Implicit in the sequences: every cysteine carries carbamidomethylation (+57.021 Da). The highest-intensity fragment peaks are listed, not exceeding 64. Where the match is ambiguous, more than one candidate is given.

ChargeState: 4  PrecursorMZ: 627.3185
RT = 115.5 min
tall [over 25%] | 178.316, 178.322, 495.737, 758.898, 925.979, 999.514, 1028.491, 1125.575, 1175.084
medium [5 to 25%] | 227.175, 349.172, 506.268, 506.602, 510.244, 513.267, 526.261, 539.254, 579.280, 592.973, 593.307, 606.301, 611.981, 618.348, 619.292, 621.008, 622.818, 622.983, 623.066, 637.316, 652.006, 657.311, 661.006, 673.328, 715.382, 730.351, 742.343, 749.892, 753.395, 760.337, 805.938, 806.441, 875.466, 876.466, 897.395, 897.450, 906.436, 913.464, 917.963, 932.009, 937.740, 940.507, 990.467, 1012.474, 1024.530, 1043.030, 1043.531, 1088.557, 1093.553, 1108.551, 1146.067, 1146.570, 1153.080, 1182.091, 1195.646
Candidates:
1. QADQHYHIPLLLSPYGFSTYR | 99%
Chemical formula: C117H168N30O32
Calculated mass: 2505.2441 Da
Mass error: +0.3 ppm
Explained intensity: 52%
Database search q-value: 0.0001
Measured neutral mass: 2505.245 Da
Stretches of unproven order: Q1-A2, H5-Y6, I8-L12, P14-Y15
Interpreted peaks: 495.737 y8(2+); 506.268 b13(3+); 506.602 b13(3+) 13C; 510.244 z4; 526.261 y4; 539.254 y9(2+); 592.973 b15(3+); 593.307 b15(3+) 13C; 611.981 b16(3+); 622.818 precursor-H2O(4+); 623.066 precursor-NH3(4+); 657.311 z5; 661.006 b17(3+); 673.328 y5; 715.382 b12(2+); 730.351 y6; 749.892 b13-H2O(2+); 758.898 b13(2+); 760.337 c6; 805.938 z14(2+); 806.441 z14(2+) 13C; 897.395 c7; 925.979 c16(2+); 990.467 y8; 999.514 c17(2+); 1024.530 z17(2+); 1043.030 c18(2+); 1043.531 c18(2+) 13C; 1088.557 z18(2+); 1093.553 c19(2+); 1146.067 z19(2+); 1146.570 z19(2+) 13C; 1175.084 c20(2+)
Likely interfering peptide: LIDYLVDEFK [z=2] - 227.175 b2; 618.348 b5; 637.316 y5; 913.464 y7; 1028.491 y8; 1108.551 b9

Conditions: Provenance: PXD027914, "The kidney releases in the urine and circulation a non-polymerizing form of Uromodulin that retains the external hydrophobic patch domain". Sample conditions: organism: Homo sapiens; method: Orbitrap Fusion Lumos, trypsin digest, EThcD. Peptides were generated by digestion with trypsin. The peptide ions were fragmented by EThcD.